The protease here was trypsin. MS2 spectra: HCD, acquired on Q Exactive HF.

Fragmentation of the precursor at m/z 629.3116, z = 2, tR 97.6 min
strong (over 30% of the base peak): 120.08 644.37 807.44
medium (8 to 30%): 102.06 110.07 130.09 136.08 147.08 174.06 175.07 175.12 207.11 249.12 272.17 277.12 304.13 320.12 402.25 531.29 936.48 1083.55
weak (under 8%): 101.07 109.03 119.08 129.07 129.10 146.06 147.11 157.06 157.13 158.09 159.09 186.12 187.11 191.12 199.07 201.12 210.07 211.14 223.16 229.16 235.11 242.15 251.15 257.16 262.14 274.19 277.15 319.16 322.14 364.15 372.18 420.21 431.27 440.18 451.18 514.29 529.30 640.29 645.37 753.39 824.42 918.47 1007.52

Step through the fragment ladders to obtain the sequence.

Precursor m/z 629.3116 at 2+ works out to 1256.609 Da neutral mass.

Here is the y series, read from the C-terminus and starting from water plus a proton (19.018):
y1 175.12: +156.10 = R
y2 274.19: +99.07 = V
y3 402.25: +128.06 = Q
y4 531.29: +129.04 = E
y5 644.37: +113.08 = L/I
y6 807.44: +163.07 = Y
y7 936.48: +129.04 = E
y8 1083.55: +147.07 = F
Last y -> MH+ (whole peptide): 174.07 = maybe S + S

b-ion ladder, read starting at the N-terminus, from a single proton (1.007):
b2 175.07: +174.06 = maybe S + S
b3 322.14: +147.07 = F
b4 451.18: +129.04 = E

The steps fix <174.06>FEYLEQVR, where a mass stands for residues that they leave open. Mass does not tell L from I, so L stands for either.

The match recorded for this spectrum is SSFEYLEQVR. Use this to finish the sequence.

174.06: SS, 174.064 by calculation
Whole peptide: calculated 1256.604 Da, measured 1256.609.

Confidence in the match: very high, 99%
Peak labels: 120.08 [immonium F] | 807.44 [y6] | 644.37 [y5] | 936.48 [y7] | 277.12 [internal FE] | 531.29 [y4] | 175.12 [y1] | 304.13 [b3-H2O] | 136.08 [immonium Y] | 249.12 [internal FE-CO] | 207.11 [internal SF-CO] | 402.25 [y3] | 147.08 [a2] | 1083.55 [y8] | 102.06 [immonium E] | 175.07 [b2] | 235.11 [internal SF] | 274.19 [y2] | 918.47 [y7-H2O] | 322.14 [b3] | 101.07 [immonium Q] | 157.06 [b2-H2O] | 451.18 [b4] | 158.09 [y1-NH3] | 277.15 [internal YL] | 364.15 [internal SFE]